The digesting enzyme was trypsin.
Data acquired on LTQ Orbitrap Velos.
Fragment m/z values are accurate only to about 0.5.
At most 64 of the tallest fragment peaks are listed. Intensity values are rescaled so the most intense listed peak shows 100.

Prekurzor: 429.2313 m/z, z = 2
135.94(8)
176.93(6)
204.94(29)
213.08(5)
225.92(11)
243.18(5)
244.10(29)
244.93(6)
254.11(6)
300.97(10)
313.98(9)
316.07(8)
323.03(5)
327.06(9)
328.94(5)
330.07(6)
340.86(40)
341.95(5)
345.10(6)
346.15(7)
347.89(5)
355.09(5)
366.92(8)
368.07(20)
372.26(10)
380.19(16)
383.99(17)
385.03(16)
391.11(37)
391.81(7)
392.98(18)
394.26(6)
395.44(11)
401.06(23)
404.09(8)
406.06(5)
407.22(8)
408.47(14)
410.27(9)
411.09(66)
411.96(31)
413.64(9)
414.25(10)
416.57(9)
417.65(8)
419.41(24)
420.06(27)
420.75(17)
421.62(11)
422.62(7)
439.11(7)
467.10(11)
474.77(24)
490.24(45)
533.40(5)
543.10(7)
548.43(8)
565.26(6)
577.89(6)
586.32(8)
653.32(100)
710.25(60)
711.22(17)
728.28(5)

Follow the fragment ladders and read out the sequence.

Precursor m/z 429.2313, charge 2+, neutral mass 856.448 Da.

Starting from water plus a proton (19.018), the y series reads from the C-terminus:
y2 244.10: +225.08 = a gap consistent with K/Q + P
y3 391.11: +147.01 = F
y4 490.24: +99.13 = V
y5 653.32: +163.08 = Y
y6 710.25: +56.93 = G
Step from the final y ion to the whole peptide (MH+): 147.21 = F

b ions in order from the N-terminus, measured from a proton (1.007):
b2 204.94: +203.93 = a gap consistent with C + T, or F + G, or G + M(+15.99)
b3 368.07: +163.13 = Y
b4 467.10: +99.03 = V
MH+ minus water minus the last b ion: 372.34 = maybe W + W

Sequence with mass gaps: FGYVF[225.08 Da].

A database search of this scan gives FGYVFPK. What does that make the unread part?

225.08 = PK (calculated 225.148)
Its calculated mass is 856.448 Da, and the precursor gives 856.448.

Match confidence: confident
Annotated peaks:
y2: 244.10
y3: 391.11
y4: 490.24
y5: 653.32
y5^2+: 327.06
y6: 710.25
b2: 204.94
b3: 368.07
b4: 467.10
a2: 176.93
a4: 439.11
p-H2O^2+: 420.06
Imm-Y: 135.94